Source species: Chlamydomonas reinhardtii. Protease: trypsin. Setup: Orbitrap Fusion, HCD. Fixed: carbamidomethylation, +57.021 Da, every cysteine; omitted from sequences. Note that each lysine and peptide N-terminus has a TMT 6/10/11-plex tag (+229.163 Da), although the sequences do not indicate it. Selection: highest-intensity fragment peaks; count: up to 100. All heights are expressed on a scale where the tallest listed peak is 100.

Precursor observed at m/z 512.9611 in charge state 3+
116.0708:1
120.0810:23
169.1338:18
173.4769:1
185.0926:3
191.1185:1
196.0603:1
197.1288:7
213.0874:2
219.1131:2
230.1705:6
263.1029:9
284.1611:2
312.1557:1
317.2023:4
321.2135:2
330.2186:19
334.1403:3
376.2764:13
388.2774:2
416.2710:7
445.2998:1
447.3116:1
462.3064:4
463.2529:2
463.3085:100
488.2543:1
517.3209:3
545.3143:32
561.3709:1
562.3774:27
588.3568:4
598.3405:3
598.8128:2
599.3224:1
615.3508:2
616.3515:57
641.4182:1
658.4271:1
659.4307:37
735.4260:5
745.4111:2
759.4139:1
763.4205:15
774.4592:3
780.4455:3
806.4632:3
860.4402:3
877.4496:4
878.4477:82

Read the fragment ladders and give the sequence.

The precursor at m/z 512.9611 with charge 3+ has a neutral mass of 1535.861 Da.

Start at 19.018 (water plus a proton) and follow the y series from the C-terminus:
y1 376.2764: +357.2586 = K(+229.16)
y2 463.3085: +87.0321 = S
y3 562.3774: +99.0689 = V
y4 659.4307: +97.0533 = P
y5 774.4592: +115.0285 = D
Gap from the last y ion to MH+: 762.41 = unidentified residues

b ladder (N-terminus first), start = proton (1.007):
b1 317.2023: +316.1950 = S with the terminal +229.16
b2 416.2710: +99.0687 = V
b3 545.3143: +129.0433 = E
b4 616.3515: +71.0372 = A
b5 763.4205: +147.0690 = F
b6 878.4477: +115.0272 = D

The matching peptide is SVEAFDPVSK; 1535.860 Da is its calculated mass.

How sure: very strong
Fragment annotation: 120.0810 is immonium F | 169.1338 is internal PV-CO | 185.0926 is internal DP-CO | 191.1185 is internal AF-CO | 197.1288 is internal PV | 213.0874 is internal DP | 219.1131 is internal AF | 230.1705 is whole tag | 263.1029 is internal FD | 284.1611 is internal PVS | 312.1557 is internal DPV | 317.2023 is b1 | 321.2135 is y4-H2O^2 | 330.2186 is y4^2 | 334.1403 is internal AFD | 376.2764 is y1 | 388.2774 is a2 | 416.2710 is b2 | 445.2998 is y2-H2O | 463.3085 is y2 | 517.3209 is a3 | 545.3143 is b3 | 562.3774 is y3 | 588.3568 is a4 | 598.3405 is b4-H2O | 616.3515 is b4 | 641.4182 is y4-H2O | 659.4307 is y4 | 735.4260 is a5 | 745.4111 is b5-H2O | 763.4205 is b5 | 774.4592 is y5 | 860.4402 is b6-H2O | 878.4477 is b6